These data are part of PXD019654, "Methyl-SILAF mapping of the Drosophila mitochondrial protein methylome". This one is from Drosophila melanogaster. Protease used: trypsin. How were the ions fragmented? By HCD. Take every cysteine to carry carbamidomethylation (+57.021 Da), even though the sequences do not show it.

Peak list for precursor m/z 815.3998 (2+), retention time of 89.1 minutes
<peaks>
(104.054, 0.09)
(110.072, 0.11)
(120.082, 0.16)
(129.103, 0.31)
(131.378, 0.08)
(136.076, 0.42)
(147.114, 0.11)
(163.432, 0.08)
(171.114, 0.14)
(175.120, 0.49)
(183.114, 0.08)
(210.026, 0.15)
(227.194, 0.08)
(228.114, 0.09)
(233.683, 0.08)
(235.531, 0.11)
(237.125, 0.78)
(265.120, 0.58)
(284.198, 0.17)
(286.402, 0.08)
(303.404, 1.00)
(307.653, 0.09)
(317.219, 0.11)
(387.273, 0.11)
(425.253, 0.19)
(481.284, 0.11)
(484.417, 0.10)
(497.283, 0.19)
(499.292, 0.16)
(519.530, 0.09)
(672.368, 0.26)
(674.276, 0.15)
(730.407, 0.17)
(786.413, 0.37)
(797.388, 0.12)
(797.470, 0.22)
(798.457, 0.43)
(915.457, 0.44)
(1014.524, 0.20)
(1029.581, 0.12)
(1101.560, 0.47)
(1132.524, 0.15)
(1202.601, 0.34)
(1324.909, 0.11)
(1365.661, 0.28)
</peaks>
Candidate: TYYTSVENPSEALR 90%
Modified residues: none
Monoisotopic mass: 1628.7682 Da
Precursor error: +10.3 ppm
Backbone bonds with an ion: 8 of 13
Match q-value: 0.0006
Organism: Drosophila melanogaster
Neutral mass: 1628.785 Da
Order taken from the database: T1-Y2, P9-L13
Identified fragments: y(1) +R at 175.12, y(6) at 672.37, y(7) +N at 786.41, y(8) +E at 915.46, y(9) +V at 1014.52, y(10) +S at 1101.56, y(11) +T at 1202.60, y(12) +Y at 1365.66, b(2) +TY at 265.12, a(2) at 237.13, immonium Y at 136.08